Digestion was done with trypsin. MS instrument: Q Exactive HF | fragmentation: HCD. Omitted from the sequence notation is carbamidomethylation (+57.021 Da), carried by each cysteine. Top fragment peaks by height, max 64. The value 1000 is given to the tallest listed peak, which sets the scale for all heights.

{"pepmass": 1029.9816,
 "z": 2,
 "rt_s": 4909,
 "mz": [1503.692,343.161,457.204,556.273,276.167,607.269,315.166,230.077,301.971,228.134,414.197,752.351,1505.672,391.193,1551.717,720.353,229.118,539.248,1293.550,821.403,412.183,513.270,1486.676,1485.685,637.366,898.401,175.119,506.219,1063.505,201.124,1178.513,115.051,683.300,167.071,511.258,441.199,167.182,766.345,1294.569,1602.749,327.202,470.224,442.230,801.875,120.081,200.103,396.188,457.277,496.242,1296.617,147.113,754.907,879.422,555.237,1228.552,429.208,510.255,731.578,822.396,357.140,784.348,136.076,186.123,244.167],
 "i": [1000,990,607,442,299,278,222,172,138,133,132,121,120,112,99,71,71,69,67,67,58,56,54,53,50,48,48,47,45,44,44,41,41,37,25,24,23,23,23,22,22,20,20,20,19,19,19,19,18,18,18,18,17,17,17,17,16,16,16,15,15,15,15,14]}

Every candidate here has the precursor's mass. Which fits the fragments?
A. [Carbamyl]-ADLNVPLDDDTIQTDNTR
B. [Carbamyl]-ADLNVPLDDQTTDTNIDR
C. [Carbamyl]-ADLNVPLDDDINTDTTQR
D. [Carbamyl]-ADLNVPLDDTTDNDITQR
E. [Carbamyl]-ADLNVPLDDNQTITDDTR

Answer: E
Count the b and y ions that match: 14 for A, 13 for B, 13 for C, 13 for D and 18 for E.

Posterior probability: 0.90
Fragment annotation: [(175.119, "y1"), (276.167, "y2"), (391.193, "y3"), (506.219, "y4"), (607.269, "y5"), (720.353, "y6"), (821.403, "y7"), (1063.505, "y9"), (1293.550, "y11"), (1503.692, "y13"), (752.351, "y13(2+)"), (1602.749, "y14"), (801.875, "y14(2+)"), (115.051, "b1"), (230.077, "b2"), (343.161, "b3"), (457.204, "b4"), (556.273, "b5"), (1485.685, "y13-18"), (1486.676, "y13-17"), (539.248, "b5-17"), (315.166, "a3"), (429.208, "a4"), (201.124, "internal DL-28"), (228.134, "internal LN"), (229.118, "internal DL"), (327.202, "internal LNV"), (441.199, "internal PLDD"), (442.230, "internal DLNV"), (555.237, "internal PLDDN"), (683.300, "internal PLDDNQ")]